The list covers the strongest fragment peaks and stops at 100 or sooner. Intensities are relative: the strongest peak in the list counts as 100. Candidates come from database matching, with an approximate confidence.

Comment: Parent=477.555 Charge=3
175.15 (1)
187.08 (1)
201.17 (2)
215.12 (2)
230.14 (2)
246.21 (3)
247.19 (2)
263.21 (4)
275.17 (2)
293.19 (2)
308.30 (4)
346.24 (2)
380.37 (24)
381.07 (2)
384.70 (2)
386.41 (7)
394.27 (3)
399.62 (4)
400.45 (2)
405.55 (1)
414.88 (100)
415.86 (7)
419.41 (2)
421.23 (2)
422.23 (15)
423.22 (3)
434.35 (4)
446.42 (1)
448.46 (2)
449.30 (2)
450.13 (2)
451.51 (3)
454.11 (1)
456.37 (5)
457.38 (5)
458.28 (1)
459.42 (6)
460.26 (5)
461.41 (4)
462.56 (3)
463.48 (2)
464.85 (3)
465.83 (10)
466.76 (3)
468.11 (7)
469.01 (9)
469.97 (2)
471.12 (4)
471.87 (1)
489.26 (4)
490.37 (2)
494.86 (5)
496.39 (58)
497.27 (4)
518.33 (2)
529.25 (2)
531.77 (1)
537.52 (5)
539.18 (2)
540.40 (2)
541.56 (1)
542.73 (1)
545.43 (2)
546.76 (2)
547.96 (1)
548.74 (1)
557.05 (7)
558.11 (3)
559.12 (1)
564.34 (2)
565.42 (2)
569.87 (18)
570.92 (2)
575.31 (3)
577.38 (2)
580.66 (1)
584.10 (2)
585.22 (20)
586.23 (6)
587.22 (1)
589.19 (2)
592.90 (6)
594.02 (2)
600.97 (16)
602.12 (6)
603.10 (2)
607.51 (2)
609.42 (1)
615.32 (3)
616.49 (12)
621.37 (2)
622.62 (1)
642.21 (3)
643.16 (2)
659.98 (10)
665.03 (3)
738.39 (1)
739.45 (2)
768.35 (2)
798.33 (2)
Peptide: EYFYGRPPMDR (0.99)
Modifications: none
Molecular formula: C65H91N17O18S
Monoisotopic mass: 1429.6449 Da
Observed mass: 1429.643 Da
Order not fixed by the main ion series: E1-Y2, G5-R6, P8-R11
Fragment ions: 380.37 -> y9³⁺, 414.88 -> y7²⁺, 422.23 -> b3-H2O, 423.22 -> b3-H2O iso1, 496.39 -> y8²⁺, 518.33 -> y4, 569.87 -> y9²⁺, 585.22 -> b4-H2O, 586.23 -> b4-H2O iso1, 615.32 -> y5

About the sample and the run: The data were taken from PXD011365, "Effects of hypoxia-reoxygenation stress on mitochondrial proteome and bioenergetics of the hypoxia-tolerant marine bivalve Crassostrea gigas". The sample was obtained from Magallana gigas. Enzyme used for proteolysis: trypsin. Low-resolution MS/MS; allow 0.5 m/z on fragment masses.